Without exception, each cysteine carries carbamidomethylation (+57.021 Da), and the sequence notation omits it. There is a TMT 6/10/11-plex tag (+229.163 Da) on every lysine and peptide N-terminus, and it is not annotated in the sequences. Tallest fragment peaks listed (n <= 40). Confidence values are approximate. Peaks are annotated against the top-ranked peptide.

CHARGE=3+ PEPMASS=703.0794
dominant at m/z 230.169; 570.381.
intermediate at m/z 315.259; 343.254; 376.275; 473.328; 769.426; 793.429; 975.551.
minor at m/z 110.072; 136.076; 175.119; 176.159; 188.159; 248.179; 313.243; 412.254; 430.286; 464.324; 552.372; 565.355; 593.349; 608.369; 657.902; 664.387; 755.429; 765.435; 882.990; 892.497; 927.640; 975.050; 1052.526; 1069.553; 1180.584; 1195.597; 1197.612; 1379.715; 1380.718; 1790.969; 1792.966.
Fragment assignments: 376.275 = y1; 473.328 = y2; 570.381 = y3; 927.640 = y4; 464.324 = y4(2+); 608.369 = y6(2+); 657.902 = y7(2+); 882.990 = y11(2+); 343.254 = b1; 430.286 = b2; 593.349 = b3; 664.387 = b4; 793.429 = b5; 892.497 = b6; 1052.526 = b7; 1180.584 = b8; 769.426 = b9(2+); 552.372 = y3-H2O; 315.259 = a1; 565.355 = a3; 765.435 = a5; 136.076 = imm. Y; 230.169 = intact tag
What it could be:
1. LSYAEVCQKPPK, 99%
Modified residues: only the fixed ones
Calculated mass: 2106.2116 Da
Explained intensity: 74%
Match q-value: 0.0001
Protein: La-related protein 4 (LARP4, Q71RC2)
Taxon: Homo sapiens
Order not shown by the fragments: none

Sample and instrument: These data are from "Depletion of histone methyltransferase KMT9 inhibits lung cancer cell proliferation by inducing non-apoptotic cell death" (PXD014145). The sample material stems from Homo sapiens. Proteins were proteolysed with trypsin. Fragmentation: HCD; instrument: Q Exactive.